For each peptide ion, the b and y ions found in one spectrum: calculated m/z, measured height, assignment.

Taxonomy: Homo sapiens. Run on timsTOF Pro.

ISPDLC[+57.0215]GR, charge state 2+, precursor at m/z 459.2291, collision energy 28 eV
mass=392.171, height=2262 y3
mass=505.255, height=4624 y4
mass=620.282, height=9999 y5
mass=717.335, height=6557 y6
mass=804.367, height=1606 y7

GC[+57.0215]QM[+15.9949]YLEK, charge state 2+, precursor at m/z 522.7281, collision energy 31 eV
mass=276.155, height=8017 y2
mass=389.239, height=9999 y3
mass=493.153, height=8285 b4
mass=552.303, height=4956 y4
mass=699.338, height=7568 y5
mass=827.397, height=5136 y6
mass=987.427, height=3154 y7

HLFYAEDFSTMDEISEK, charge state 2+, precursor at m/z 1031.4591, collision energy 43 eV
mass=561.282, height=7040 b4
mass=605.314, height=5102 y5
mass=632.319, height=7040 b5
mass=761.362, height=3877 b6
mass=876.389, height=9999 b7
mass=1023.457, height=7651 b8
mass=1039.461, height=1020 y9
mass=1110.489, height=8774 b9